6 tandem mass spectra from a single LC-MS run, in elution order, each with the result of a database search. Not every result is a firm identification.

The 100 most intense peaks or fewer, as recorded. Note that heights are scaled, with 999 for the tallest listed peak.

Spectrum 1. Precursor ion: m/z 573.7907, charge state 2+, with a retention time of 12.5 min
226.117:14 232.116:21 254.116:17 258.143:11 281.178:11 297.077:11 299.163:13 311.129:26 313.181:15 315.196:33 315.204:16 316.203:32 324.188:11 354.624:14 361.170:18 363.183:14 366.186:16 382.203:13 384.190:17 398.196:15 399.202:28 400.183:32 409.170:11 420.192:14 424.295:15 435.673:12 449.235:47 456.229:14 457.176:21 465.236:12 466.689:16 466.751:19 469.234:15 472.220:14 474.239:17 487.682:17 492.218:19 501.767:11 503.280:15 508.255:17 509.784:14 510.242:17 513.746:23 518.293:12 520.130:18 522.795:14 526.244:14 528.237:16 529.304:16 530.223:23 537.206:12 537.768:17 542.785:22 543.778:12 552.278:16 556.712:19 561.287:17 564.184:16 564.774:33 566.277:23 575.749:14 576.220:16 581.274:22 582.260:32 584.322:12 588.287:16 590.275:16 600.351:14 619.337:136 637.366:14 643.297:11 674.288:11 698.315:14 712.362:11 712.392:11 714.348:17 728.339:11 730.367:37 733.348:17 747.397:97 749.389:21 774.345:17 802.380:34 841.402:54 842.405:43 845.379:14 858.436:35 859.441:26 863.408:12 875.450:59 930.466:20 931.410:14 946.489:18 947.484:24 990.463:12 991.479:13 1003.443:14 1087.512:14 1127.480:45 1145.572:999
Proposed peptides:
1) Q[+0.9840]AAQQAVSSQK - near certain, 98%
Precursor mass error: -0.7 ppm; Backbone bonds with an ion: 5 of 10; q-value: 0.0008; Protein: Outer membrane protein (CCNA_01956, A0A0H3C8M2)
Fragment ions:
mz,ion
619.337,y(6)
747.397,y(7)
875.450,y(8)
449.235,y(4)
730.367,y(7)-NH3
858.436,y(8)-NH3
564.774,p-H2O²⁺
400.183,b(4)
859.441,y(8)-NH3 iso1
581.274,b(6)-H2O
946.489,y(9)
254.116,b(3)-H2O
528.237,b(5)
465.236,y(9)-NH3²⁺
258.143,y(2)-NH3

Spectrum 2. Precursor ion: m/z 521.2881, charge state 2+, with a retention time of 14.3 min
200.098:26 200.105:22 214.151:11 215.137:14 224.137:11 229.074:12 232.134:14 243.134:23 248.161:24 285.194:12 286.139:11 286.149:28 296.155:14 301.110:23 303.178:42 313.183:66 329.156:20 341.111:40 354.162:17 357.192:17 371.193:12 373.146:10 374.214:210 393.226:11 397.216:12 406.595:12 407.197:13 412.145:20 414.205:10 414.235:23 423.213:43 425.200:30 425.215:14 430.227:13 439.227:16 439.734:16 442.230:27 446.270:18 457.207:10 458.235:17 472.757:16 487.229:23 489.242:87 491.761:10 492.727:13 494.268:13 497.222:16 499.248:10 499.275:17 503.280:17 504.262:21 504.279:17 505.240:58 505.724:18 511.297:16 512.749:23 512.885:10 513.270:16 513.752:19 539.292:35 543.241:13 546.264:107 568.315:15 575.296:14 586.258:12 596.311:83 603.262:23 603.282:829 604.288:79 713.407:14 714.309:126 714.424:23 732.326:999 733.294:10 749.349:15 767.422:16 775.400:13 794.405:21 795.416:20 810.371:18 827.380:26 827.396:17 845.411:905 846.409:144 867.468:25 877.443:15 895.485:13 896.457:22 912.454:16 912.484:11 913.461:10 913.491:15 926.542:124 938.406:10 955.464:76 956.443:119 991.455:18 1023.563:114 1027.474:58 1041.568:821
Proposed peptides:
1) N[+0.9840]GRPIGPTTK - toss-up, 40%
Fragment ions:
mz,ion
1041.568,p
926.542,y(9)
596.311,b(6)
539.292,b(5)
248.161,y(2)
794.405,b(8)
329.156,b(3)
446.270,y(4)
503.280,y(5)
511.297,a(5)
439.227,b(9)-H2O²⁺
568.315,a(6)
877.443,b(9)-H2O
713.407,y(7)

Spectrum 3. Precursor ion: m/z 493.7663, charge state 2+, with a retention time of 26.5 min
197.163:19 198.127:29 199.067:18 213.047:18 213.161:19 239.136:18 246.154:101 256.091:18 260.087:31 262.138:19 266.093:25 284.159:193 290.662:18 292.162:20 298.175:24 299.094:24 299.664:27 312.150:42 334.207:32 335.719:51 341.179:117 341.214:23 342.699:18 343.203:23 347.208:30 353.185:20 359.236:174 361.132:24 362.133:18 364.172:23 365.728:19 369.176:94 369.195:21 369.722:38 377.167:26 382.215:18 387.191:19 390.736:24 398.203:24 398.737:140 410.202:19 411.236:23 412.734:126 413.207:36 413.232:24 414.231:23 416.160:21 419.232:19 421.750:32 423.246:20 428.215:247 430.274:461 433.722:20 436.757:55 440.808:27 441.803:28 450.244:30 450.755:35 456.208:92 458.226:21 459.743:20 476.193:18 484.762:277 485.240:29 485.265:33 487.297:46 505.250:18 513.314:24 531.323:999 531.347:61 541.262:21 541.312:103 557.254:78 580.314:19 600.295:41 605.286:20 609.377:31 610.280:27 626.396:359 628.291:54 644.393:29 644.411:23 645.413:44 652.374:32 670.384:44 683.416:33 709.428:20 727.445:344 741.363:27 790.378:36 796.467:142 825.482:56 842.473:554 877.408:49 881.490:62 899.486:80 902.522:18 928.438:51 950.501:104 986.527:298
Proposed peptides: not identified

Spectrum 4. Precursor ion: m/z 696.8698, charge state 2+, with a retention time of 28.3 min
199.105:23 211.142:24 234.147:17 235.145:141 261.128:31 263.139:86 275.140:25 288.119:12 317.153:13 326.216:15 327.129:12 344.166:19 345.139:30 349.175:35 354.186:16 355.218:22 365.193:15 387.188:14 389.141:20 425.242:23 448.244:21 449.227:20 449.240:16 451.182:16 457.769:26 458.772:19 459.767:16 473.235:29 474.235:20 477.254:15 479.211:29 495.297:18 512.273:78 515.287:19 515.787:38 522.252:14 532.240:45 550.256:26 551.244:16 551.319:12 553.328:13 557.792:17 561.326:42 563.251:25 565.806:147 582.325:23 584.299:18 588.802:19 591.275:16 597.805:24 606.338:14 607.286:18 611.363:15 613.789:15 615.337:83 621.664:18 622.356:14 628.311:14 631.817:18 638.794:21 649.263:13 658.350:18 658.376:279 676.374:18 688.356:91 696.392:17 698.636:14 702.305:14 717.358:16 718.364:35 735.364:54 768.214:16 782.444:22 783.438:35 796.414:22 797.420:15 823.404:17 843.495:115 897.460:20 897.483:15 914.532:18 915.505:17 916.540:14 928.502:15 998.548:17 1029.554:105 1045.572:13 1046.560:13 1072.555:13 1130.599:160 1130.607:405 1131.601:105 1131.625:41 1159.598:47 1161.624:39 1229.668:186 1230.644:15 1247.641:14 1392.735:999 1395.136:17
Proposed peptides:
1) YVTDAGKPIVDSK - near certain, 99%
Precursor mass error: -3.3 ppm; Backbone bonds with an ion: 10 of 12; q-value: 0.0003; Protein: Dihydroorotase (CCNA_02526, A0A0H3CAV9)
Fragment ions:
mz,ion
1392.735,p
1130.607,y(11)
658.376,y(6)
1229.668,y(12)
565.806,y(11)²⁺
235.145,a(2)
843.495,y(8)
1131.601,a(11)
1029.554,y(10)
688.356,p-NH3²⁺
263.139,b(2)
615.337,y(12)²⁺
512.273,PIVDS internal
735.364,b(7)
1159.598,b(11)
532.240,b(5)-H2O
561.326,y(5)
349.175,y(3)
345.139,TDAG internal
479.211,b(4)
457.769,y(9)²⁺
550.256,b(5)
211.142,PI internal
425.242,PIVD internal
448.244,y(4)
515.287,y(10)²⁺
914.532,y(9)
234.147,y(2)
717.358,b(7)-H2O
522.252,a(5)
606.338,y(12)-H2O²⁺
387.188,VTDA internal
288.119,TDA internal

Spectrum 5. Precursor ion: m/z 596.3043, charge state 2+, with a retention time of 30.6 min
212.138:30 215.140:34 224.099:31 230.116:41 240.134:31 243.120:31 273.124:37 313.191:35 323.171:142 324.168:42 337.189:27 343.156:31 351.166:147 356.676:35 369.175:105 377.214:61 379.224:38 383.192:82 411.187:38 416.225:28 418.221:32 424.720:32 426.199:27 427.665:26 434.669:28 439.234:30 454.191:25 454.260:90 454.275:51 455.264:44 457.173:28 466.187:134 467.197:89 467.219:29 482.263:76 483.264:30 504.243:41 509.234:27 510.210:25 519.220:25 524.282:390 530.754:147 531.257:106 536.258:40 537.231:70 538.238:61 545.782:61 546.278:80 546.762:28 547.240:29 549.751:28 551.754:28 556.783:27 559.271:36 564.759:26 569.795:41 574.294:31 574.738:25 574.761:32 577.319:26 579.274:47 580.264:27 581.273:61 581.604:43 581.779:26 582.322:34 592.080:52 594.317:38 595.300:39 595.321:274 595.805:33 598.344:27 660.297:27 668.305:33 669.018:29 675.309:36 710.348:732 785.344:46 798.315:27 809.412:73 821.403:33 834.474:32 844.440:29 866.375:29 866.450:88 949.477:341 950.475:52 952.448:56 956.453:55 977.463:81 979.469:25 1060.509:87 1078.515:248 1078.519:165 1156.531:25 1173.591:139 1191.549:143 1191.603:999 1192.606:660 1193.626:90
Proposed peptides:
1) IET[-18.0106]GVDAFTTR - very likely, 90%
Precursor mass error: +0.8 ppm; Backbone bonds with an ion: 6 of 10; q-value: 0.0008; Protein: LPS-assembly protein LptD (lptD, A0A0H3CA88)
Fragment ions:
mz,ion
1191.603,p
710.348,y(6)
1192.606,p iso1
524.282,y(4)
949.477,y(9)
1078.515,y(10)
530.754,y(10)-H2O²⁺
531.257,y(10)-H2O²⁺ iso1
369.175,ET[-18.0106]GV internal
1060.509,y(10)-H2O
383.192,b(4)
482.263,b(5)
809.412,y(7)
377.214,y(3)
950.475,y(9) iso1
579.274,b(6)-H2O
215.140,a(2)
424.720,y(8)-H2O²⁺
240.134,T[-18.0106]GV internal
483.264,b(5) iso1

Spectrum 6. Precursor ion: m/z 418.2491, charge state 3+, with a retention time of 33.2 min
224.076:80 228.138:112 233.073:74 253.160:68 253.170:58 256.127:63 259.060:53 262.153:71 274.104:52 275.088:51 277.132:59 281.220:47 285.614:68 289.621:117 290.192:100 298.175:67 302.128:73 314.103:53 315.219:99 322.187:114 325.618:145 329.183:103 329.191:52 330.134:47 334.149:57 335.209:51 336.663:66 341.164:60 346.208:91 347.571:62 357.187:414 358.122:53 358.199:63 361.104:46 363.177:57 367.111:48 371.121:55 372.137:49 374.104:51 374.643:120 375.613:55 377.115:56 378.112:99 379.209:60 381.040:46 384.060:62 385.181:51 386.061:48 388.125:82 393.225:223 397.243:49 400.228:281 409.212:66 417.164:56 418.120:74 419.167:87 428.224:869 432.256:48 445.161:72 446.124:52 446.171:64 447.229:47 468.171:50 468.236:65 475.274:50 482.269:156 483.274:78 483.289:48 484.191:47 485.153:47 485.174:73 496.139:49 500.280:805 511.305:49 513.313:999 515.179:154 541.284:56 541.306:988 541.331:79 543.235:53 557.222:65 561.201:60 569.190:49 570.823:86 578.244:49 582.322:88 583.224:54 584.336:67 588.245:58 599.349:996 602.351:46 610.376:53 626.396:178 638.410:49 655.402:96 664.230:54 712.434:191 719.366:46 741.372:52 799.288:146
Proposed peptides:
1) RAEALIVET[-18.0106]LR - toss-up, 60%
2) RAEALIVE[-18.0106]TLR - long shot, 25%
Positional isomers that this scan does not fully resolve.
Protein: Alanine--tRNA ligase (alaS, Q9A5C1)
Fragment ions (best match):
mz,ion
513.313,a(5)
599.349,y(5)
541.306,b(5)
428.224,b(4)
500.280,y(4)
357.187,b(3)
400.228,a(4)
712.434,y(6)
482.269,y(4)-H2O
582.322,y(5)-NH3
483.274,y(4)-H2O iso1
262.153,b(5)-H2O²⁺
329.191,a(3)

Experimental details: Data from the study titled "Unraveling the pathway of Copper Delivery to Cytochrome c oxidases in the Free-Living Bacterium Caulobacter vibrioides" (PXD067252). The sample comes from Caulobacter vibrioides NA1000. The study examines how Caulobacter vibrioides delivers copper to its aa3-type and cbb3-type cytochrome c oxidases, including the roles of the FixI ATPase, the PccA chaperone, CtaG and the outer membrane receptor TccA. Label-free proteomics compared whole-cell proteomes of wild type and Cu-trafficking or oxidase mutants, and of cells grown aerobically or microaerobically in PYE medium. Washed cell pellets lysed by pressure disruption with 0.01% SDS; FASP with DTT/iodoacetamide and overnight trypsin digestion; nanoElute C18 25 cm nano-LC coupled to timsTOF Pro, DDA-PASEF, Mascot search. The sample: strain: NA1000; material: whole cells. Peptides were generated by digestion with trypsin. MS instrument: timsTOF Pro.